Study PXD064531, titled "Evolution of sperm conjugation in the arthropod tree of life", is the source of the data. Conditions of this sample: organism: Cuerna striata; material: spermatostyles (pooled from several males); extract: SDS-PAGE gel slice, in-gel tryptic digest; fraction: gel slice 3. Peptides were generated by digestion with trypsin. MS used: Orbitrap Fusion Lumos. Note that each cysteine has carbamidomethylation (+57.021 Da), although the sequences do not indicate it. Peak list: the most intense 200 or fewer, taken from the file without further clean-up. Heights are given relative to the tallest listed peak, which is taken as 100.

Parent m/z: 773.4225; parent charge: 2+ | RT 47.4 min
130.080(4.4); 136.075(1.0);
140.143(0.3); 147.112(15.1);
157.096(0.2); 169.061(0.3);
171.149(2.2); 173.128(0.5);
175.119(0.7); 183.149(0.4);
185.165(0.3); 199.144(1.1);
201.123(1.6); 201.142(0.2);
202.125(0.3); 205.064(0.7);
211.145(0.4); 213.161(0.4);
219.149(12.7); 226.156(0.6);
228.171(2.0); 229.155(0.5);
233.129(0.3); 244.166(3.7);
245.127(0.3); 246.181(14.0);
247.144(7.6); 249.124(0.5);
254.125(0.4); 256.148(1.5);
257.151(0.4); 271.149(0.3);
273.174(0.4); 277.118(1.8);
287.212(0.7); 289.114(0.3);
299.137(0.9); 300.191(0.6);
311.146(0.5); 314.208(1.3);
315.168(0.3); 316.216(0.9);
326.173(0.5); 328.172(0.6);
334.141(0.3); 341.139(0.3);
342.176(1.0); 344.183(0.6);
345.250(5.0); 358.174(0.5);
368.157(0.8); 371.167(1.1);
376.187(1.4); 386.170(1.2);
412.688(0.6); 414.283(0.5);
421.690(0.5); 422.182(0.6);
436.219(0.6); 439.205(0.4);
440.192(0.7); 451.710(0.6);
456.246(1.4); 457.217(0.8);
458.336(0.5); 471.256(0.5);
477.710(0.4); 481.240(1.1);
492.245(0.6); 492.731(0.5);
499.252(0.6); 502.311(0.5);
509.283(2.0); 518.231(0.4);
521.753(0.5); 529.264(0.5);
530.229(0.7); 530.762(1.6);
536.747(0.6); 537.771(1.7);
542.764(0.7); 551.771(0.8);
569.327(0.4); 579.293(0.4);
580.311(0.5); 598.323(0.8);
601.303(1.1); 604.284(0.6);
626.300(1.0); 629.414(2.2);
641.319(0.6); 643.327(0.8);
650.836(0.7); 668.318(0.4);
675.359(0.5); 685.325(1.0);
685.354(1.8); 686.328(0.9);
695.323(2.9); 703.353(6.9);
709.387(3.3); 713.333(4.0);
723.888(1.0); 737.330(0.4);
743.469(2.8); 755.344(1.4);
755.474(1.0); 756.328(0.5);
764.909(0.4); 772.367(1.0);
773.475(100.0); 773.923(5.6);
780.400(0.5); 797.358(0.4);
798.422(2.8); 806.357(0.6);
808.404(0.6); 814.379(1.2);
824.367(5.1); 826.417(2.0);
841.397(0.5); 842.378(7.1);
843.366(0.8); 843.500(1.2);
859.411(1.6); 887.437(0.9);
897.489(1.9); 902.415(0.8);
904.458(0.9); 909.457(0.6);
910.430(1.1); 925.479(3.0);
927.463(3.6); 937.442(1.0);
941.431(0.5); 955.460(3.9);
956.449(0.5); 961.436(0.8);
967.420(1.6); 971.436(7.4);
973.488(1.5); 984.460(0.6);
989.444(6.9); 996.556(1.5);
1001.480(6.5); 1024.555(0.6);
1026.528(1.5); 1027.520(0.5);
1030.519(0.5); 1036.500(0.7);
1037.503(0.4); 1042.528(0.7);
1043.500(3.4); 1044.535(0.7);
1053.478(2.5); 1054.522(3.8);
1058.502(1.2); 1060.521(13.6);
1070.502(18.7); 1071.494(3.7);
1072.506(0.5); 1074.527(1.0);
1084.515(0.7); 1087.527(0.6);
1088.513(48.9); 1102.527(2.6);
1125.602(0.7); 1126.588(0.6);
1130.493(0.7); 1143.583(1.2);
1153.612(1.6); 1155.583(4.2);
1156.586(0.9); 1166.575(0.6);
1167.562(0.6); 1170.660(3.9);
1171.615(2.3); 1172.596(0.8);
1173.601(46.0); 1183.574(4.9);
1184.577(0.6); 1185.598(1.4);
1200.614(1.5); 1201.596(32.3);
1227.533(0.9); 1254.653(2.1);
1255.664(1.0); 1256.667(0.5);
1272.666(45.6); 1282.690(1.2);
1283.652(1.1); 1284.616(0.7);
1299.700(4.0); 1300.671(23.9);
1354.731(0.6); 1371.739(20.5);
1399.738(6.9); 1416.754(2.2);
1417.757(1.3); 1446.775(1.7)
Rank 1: VFEGNRPSNSIVVK (secure, 99%)
PTMs: none
Bonds covered: 10 of 13
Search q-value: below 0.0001
From protein: Glucose-6-phosphate isomerase (g.34573, A0A1B6EI91)
Location: 276-289
Annotation: 147.112 -> y1, 171.149 -> VV-28 internal, 173.128 -> SI-28 internal, 185.165 -> IV-28 internal, 199.144 -> VV internal, 201.123 -> SI internal, 202.125 -> SI internal+i, 213.161 -> IV internal, 219.149 -> a2, 228.171 -> y2-18, 229.155 -> y2-17, 246.181 -> y2, 247.144 -> b2, 249.124 -> FE-28 internal, 271.149 -> NR internal, 277.118 -> FE internal, 289.114 -> SNS internal, 299.137 -> PSN internal, 300.191 -> SIV internal, 315.168 -> NSI internal, 328.172 -> GNR internal, 334.141 -> FEG internal, 345.250 -> y3, 358.174 -> b3-18, 376.187 -> b3, 386.170 -> PSNS internal, 457.217 -> EGNR internal, 458.336 -> y4, 492.731 -> b9-17^2, 499.252 -> PSNSI internal, 530.229 -> b5-17, 598.323 -> PSNSIV internal, 601.303 -> b11^2, 650.836 -> b12^2, 675.359 -> a6, 703.353 -> b6, 723.888 -> y13^2, 764.909 -> p-17^2, 843.500 -> y8, 887.437 -> b8, 973.488 -> a9, 984.460 -> b9-17, 1001.480 -> b9, 1060.521 -> a10, 1070.502 -> b10-18, 1088.513 -> b10, 1170.660 -> y11, 1173.601 -> a11, 1201.596 -> b11, 1272.666 -> a12, 1299.700 -> y12, 1300.671 -> b12, 1371.739 -> a13, 1399.738 -> b13, 1446.775 -> y13